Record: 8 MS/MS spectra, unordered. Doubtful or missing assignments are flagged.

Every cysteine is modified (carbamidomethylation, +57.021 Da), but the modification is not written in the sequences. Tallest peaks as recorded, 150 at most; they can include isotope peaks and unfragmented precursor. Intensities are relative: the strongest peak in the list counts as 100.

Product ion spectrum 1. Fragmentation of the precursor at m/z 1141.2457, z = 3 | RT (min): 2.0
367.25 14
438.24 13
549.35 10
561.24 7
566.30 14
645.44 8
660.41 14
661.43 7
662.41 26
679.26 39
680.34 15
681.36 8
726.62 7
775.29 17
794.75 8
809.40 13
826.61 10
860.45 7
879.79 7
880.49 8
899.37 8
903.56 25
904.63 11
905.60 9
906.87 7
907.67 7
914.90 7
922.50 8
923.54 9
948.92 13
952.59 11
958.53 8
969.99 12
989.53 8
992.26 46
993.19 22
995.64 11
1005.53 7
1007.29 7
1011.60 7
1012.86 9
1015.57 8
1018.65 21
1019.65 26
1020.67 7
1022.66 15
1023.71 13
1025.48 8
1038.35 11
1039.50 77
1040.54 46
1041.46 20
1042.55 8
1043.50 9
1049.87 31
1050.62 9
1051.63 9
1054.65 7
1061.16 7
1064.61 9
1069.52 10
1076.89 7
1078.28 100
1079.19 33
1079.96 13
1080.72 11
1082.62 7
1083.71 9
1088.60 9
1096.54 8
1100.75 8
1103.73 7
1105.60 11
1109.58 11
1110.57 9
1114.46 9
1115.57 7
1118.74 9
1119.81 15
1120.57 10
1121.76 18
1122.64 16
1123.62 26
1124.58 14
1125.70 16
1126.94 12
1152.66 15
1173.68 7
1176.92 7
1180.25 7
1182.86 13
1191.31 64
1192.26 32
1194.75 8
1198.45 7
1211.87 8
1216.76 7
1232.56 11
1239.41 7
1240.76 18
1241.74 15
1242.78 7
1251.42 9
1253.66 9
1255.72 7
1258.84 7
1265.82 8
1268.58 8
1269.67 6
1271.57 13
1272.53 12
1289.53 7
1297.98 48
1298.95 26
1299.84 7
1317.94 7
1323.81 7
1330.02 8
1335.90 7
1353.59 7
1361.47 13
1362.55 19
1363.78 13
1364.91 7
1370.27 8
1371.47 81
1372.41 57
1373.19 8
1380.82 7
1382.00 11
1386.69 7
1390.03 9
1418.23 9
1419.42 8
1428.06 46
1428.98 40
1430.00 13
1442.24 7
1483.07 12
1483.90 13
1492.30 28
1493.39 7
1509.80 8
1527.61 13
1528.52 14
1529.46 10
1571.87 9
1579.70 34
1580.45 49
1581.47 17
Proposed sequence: [+26.0157]-ENVAQLFNVLLGDSHGLNIETLDKDVALDSR 0.60
Explained peaks: 561.24 y(5), 660.41 y(6), 661.43 y(6) M+1, 775.29 y(7), 903.56 y(8), 904.63 y(8) M+1, 992.26 y(18)++, 1018.65 y(9), 1049.87 y(19)++, 1078.28 y(20)++, 1191.31 y(22)++, 1232.56 y(11), 1240.76 y(23)++, 1297.98 y(24)++, 1371.47 y(25)++, 1382.00 b(25)++, 1428.06 y(26)++, 1509.80 b(14)-NH3, 1527.61 y(28)++, 1571.87 y(14)-NH3 or b(29)-H2O++

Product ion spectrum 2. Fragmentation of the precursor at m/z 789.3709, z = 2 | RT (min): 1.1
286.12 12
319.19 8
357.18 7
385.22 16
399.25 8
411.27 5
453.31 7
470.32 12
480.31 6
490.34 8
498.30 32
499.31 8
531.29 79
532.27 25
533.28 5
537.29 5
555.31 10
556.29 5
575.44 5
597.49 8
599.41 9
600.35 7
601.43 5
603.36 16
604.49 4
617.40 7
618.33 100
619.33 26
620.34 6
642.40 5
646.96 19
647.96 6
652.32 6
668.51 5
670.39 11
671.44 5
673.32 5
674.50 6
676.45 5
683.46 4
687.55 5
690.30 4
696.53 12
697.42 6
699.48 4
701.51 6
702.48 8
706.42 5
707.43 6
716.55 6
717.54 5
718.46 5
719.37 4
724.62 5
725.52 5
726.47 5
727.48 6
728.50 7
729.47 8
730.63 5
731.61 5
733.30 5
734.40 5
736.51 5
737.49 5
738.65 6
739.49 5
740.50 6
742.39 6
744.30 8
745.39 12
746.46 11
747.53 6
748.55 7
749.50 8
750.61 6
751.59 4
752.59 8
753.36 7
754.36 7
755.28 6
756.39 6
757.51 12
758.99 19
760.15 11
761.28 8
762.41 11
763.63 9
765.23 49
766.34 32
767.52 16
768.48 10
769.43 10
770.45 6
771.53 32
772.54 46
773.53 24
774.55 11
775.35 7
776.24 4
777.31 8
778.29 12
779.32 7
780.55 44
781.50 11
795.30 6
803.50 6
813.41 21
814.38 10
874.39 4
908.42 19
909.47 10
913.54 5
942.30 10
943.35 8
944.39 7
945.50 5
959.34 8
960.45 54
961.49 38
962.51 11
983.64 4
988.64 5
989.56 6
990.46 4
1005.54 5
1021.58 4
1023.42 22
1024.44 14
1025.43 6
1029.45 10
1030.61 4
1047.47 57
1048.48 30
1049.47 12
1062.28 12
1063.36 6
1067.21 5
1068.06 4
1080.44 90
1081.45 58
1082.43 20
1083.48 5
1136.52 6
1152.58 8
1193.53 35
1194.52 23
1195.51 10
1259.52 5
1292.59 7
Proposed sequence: GEVVLGDE[+14.0157]FSPDGSR 0.90
Elemental formula: C67H104N18O26; Intensity explained: 54%; Bonds covered: 10 of 14
Explained peaks: 286.12 b(3), 319.19 y(3), 357.18 a(4), 385.22 b(4), 470.32 a(5), 480.31 b(5)-H2O, 498.30 b(5), 499.31 b(5) M+1, 531.29 y(5), 532.27 y(5) M+1, 537.29 b(6)-H2O, 555.31 b(6), 556.29 b(6) M+1, 597.49 y(11)++, 618.33 y(6), 619.33 y(6) M+1, 646.96 y(12)++, 652.32 b(7)-H2O, 670.39 b(7), 671.44 b(7) M+1, 696.53 y(13)++, 765.23 y(7), 780.55 p-H2O++, 813.41 b(8), 814.38 b(8) M+1, 908.42 y(8), 909.47 y(8) M+1, 960.45 b(9), 961.49 b(9) M+1, 1023.42 y(9), 1024.44 y(9) M+1, 1029.45 b(10)-H2O, 1030.61 b(10)-H2O M+1, 1047.47 b(10), 1048.48 b(10) M+1, 1080.44 y(10), 1081.45 y(10) M+1, 1193.53 y(11), 1194.52 y(11) M+1, 1259.52 b(12), 1292.59 y(12)

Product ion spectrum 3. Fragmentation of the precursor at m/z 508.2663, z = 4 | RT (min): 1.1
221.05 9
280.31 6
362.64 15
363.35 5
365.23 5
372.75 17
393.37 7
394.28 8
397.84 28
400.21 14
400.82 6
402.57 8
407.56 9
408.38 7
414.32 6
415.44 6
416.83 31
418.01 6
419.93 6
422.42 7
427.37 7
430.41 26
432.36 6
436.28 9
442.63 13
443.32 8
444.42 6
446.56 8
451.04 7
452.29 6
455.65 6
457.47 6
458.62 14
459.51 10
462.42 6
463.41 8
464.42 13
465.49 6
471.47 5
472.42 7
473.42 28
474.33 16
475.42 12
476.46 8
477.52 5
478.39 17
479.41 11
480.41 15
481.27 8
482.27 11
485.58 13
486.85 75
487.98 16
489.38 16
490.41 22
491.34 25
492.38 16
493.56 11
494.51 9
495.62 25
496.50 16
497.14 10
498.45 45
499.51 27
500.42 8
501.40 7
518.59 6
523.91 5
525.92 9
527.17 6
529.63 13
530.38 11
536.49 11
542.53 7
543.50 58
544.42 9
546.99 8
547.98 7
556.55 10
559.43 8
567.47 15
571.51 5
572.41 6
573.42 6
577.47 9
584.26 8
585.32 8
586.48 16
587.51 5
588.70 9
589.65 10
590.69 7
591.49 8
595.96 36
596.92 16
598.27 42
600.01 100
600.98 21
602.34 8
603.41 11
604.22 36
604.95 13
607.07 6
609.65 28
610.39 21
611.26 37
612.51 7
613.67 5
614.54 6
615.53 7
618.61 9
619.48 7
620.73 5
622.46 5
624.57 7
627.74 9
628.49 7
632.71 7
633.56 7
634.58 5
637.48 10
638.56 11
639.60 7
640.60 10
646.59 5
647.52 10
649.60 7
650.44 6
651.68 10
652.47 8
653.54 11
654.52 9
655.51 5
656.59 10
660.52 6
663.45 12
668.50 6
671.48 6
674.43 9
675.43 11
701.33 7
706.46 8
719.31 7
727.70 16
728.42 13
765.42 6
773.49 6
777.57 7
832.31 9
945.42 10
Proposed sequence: GM[+31.9898]GPENTLILIDGKPVTSR 0.85
Elemental formula: C86H148N24O30S; Intensity explained: 22%; Bonds covered: 9 of 18
Explained peaks: 221.05 b(2), 363.35 y(3), 416.83 b(8)++, 462.42 y(4), 473.42 b(9)++, 486.85 y(9)++, 543.50 y(10)++, 559.43 y(5), 586.48 b(11)++, 600.01 y(11)++, 604.22 y(17)+++, 656.59 y(12)++, 719.31 b(7), 832.31 b(8), 945.42 b(9)

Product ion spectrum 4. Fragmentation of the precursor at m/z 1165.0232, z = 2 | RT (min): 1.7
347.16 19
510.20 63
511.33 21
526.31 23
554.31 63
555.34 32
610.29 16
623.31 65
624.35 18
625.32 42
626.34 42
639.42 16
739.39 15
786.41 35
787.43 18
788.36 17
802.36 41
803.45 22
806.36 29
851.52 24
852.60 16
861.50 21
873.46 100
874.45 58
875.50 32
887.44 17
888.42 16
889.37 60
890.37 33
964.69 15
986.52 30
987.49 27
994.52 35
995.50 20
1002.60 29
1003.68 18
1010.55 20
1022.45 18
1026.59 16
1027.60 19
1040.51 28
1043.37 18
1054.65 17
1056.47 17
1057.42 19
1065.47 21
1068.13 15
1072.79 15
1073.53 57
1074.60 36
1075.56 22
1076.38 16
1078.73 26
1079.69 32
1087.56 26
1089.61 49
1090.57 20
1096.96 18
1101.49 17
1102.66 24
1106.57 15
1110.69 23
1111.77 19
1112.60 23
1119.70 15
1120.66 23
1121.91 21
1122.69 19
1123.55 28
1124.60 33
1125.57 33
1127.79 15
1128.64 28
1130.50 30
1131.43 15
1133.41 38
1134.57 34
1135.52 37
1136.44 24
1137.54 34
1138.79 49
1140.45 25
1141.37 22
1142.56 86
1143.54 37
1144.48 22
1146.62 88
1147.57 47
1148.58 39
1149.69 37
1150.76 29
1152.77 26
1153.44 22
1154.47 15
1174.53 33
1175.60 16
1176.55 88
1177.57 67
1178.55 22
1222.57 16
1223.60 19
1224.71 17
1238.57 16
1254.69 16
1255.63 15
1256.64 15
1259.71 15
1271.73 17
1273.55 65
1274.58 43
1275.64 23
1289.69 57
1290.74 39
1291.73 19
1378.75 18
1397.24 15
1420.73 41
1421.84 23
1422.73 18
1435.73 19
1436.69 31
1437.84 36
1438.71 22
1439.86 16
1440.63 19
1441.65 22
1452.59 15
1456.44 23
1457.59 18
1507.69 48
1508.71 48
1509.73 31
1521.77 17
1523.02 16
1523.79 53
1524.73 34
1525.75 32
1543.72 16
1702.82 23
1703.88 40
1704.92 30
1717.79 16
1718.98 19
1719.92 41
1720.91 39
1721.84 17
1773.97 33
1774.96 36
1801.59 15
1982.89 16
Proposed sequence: unknown

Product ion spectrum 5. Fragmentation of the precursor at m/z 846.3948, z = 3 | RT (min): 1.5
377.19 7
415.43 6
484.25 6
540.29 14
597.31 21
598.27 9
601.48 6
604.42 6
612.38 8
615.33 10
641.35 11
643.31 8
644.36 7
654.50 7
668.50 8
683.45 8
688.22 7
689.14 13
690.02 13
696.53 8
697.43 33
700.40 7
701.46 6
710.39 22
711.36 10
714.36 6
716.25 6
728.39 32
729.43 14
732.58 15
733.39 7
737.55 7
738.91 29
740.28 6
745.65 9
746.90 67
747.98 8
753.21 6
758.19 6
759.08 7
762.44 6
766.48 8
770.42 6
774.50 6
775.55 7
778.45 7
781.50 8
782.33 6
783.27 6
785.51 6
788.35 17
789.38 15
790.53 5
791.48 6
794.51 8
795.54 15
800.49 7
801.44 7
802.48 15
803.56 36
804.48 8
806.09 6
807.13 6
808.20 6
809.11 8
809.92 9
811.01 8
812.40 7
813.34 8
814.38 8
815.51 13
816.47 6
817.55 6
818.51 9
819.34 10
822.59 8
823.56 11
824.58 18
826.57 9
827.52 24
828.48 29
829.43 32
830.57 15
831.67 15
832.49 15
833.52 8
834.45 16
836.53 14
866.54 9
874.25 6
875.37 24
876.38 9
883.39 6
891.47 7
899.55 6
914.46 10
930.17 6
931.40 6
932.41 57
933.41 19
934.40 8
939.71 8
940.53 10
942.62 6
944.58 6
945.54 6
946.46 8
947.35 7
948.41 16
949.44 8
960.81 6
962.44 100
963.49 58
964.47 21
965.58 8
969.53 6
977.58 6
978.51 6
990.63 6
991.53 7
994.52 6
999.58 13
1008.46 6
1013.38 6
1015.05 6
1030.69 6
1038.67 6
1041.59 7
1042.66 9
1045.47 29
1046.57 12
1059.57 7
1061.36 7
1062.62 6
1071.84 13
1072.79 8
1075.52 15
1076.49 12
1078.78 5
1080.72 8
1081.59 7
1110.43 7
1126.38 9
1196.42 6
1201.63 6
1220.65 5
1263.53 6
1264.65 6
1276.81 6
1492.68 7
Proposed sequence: [+42.0106]-YRYEQDDNPLGVIGSFTYTEK 0.60
Explained peaks: 377.19 y(3), 540.29 y(4), 641.35 y(5), 697.43 b(11)++, 746.90 b(12)++, 788.35 y(6), 803.56 b(13)++, 866.54 b(15)-H2O++, 875.37 y(7), 876.38 y(7) M+1, 914.46 y(8)-H2O, 932.41 y(8), 933.41 y(8) M+1, 999.58 b(17)++, 1045.47 y(9), 1046.57 y(9) M+1, 1126.38 b(8), 1201.63 y(11), 1492.68 b(12)

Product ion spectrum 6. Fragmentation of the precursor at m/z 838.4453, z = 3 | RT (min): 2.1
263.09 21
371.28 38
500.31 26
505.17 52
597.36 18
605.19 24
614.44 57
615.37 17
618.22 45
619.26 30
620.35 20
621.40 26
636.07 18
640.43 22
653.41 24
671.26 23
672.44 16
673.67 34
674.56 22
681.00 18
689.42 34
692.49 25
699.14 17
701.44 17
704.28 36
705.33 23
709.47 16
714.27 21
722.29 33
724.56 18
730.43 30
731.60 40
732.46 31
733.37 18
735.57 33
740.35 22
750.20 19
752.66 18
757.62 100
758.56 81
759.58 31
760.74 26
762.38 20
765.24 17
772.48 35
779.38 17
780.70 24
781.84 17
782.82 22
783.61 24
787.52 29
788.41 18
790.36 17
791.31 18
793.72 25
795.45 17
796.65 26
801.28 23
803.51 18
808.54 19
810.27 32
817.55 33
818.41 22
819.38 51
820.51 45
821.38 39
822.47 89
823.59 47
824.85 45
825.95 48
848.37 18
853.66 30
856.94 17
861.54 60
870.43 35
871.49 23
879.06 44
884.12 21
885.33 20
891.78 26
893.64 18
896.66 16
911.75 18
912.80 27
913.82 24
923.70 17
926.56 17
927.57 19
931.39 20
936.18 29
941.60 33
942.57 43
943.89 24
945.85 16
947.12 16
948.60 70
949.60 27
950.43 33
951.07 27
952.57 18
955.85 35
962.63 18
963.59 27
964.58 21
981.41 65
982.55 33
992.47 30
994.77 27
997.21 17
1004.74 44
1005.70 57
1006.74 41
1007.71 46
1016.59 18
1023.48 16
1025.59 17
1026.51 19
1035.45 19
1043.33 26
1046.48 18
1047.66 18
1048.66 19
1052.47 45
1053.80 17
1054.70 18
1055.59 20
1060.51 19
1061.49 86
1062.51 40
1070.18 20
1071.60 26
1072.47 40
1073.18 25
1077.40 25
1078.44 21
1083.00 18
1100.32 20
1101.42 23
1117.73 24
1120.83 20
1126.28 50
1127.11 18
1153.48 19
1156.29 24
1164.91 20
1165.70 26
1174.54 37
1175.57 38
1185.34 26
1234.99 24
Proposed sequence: YVEASAAQEAVNLLLALE[+14.0157]NEPVR 0.90
Elemental formula: C111H181N29O37; Intensity explained: 21%; Bonds covered: 13 of 22
Explained peaks: 263.09 b(2), 371.28 y(3), 500.31 y(4), 614.44 y(5), 615.37 y(5) M+1, 621.40 b(6), 692.49 b(7), 730.43 b(14)++, 757.62 y(6), 822.47 b(16)++, 870.43 y(7), 871.49 y(7) M+1, 879.06 b(17)++, 911.75 y(16)++, 941.60 y(8), 947.12 y(17)++, 1007.71 b(19)++, 1054.70 y(9), 1061.49 y(20)++, 1072.47 b(20)++, 1120.83 b(21)++, 1126.28 y(21)++, 1175.57 y(22)++

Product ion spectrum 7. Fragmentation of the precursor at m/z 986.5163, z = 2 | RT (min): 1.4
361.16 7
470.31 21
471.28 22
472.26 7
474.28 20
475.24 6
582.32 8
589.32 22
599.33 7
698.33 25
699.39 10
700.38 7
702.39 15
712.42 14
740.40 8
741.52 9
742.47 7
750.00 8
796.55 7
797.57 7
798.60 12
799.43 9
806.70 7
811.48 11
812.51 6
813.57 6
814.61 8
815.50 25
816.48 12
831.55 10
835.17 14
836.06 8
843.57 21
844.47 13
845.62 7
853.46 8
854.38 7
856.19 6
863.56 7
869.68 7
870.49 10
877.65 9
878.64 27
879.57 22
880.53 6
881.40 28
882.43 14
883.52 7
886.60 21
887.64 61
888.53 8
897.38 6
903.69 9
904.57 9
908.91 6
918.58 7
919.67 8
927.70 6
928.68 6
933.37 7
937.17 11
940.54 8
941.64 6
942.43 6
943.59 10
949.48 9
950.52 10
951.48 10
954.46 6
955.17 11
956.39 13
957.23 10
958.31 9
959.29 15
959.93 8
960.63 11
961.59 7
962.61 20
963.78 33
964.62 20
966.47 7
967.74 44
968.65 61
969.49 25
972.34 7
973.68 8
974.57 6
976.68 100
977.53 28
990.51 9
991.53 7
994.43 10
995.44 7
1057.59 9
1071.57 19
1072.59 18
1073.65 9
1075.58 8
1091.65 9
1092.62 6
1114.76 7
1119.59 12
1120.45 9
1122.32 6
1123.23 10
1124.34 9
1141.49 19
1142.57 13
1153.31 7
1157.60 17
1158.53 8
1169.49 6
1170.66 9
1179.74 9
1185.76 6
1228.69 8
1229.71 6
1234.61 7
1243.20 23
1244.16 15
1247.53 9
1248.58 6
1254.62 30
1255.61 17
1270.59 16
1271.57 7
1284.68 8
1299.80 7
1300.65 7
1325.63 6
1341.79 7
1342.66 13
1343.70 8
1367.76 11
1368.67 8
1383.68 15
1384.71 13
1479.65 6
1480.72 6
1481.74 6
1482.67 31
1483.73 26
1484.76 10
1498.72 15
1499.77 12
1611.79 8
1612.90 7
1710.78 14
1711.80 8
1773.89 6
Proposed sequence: no confident match

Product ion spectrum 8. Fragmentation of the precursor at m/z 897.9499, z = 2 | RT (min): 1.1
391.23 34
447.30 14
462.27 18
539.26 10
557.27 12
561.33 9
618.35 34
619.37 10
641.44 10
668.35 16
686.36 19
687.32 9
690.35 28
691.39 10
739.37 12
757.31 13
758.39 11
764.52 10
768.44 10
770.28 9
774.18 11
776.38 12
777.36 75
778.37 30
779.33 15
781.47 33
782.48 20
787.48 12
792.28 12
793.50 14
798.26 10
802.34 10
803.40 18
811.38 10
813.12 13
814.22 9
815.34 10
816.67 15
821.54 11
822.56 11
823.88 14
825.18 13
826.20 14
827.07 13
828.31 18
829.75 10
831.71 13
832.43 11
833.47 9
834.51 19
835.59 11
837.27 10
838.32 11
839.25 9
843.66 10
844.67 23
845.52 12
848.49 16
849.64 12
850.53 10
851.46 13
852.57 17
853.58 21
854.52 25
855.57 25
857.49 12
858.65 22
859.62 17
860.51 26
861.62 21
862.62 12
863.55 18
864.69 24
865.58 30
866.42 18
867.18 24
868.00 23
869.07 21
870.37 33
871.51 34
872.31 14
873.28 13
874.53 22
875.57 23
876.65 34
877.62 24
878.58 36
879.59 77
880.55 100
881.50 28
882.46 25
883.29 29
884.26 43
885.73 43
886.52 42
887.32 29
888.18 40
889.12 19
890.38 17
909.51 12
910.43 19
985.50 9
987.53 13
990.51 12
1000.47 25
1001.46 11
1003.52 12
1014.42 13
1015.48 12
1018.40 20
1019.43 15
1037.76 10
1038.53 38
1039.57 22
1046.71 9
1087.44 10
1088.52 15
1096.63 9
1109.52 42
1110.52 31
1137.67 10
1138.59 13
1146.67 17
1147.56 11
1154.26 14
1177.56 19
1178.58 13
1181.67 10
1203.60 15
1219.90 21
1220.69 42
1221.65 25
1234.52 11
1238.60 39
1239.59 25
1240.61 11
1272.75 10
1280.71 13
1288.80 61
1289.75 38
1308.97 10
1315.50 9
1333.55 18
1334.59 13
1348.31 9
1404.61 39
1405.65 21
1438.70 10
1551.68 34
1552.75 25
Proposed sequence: AVGESLEAQ[+0.9840]QYGVAFPK 0.70; else AVGESLEAQQ[+0.9840]YGVAFPK 0.25
The peaks do not settle the modification site.
Explained peaks (best match): 391.23 y(3), 462.27 y(4), 539.26 b(6)-H2O, 557.27 b(6), 561.33 y(5), 618.35 y(6), 619.37 y(6) M+1, 668.35 b(7)-H2O, 686.36 b(7), 687.32 b(7) M+1, 739.37 b(8)-H2O, 757.31 b(8), 781.47 y(7), 782.48 y(7) M+1, 909.51 y(8), 1014.42 b(10), 1038.53 y(9), 1039.57 y(9) M+1, 1109.52 y(10), 1110.52 y(10) M+1, 1177.56 b(11), 1178.58 b(11) M+1, 1234.52 b(12), 1238.60 y(11), 1239.59 y(11) M+1, 1333.55 b(13), 1334.59 b(13) M+1, 1404.61 b(14), 1405.65 b(14) M+1, 1438.70 y(13), 1551.68 b(15), 1552.75 b(15) M+1

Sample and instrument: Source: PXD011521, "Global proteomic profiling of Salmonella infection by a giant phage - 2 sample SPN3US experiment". Cleavage enzyme: trypsin. Instrument | LTQ Orbitrap Velos. Low-resolution MS/MS; allow 0.5 m/z on fragment masses.